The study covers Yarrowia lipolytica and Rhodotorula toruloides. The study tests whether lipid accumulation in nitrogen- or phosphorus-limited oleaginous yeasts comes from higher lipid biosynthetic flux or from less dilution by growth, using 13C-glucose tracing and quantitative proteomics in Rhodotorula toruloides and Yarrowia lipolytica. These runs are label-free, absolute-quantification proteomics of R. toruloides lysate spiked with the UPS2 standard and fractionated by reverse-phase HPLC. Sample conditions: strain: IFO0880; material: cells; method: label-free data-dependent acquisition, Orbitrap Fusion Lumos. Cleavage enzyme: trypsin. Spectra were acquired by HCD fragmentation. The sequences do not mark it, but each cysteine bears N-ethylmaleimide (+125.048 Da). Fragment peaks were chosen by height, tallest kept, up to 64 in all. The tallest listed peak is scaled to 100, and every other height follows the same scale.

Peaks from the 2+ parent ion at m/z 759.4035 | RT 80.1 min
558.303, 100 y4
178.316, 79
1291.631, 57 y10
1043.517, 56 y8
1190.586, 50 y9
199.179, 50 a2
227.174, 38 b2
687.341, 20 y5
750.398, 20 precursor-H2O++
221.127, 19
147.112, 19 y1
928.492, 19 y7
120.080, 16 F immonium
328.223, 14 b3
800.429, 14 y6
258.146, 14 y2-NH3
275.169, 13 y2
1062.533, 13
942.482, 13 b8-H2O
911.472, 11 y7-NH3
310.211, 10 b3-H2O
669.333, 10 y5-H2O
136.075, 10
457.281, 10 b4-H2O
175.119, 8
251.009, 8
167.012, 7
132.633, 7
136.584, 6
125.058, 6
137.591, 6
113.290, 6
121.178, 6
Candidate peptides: {"LLTFDQLEPWQK": "99%"}
Chemical formula: C72H108N16O20
Monoisotopic mass: 1516.7926 Da
Precursor error: -0.1 ppm
Share of listed intensity explained: 75%
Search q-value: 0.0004
Neutral mass: 1516.792 Da